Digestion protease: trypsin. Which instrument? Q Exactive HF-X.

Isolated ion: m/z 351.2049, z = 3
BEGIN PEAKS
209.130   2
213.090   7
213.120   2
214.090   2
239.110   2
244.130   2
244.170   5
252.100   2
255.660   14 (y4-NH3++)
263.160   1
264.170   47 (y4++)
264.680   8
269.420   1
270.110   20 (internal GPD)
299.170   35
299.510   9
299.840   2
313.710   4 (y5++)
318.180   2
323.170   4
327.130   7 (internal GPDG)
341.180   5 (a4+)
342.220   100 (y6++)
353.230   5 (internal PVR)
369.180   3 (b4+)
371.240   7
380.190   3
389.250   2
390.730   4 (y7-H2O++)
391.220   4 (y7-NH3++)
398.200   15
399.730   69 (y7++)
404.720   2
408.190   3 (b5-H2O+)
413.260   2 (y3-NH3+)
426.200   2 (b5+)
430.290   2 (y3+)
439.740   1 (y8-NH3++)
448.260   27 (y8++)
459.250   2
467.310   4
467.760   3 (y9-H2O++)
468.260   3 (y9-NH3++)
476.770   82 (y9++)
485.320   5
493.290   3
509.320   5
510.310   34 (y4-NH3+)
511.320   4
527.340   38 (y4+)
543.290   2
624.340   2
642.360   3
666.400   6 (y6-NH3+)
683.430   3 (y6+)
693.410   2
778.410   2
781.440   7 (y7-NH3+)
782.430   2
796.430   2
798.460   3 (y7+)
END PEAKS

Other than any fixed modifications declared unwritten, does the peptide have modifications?
No, nothing to report.

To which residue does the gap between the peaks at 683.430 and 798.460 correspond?
The separation is 115.030, consistent with aspartate (D) at residue mass 115.027.

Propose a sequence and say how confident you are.
VGPDGVPVRR, high, 99%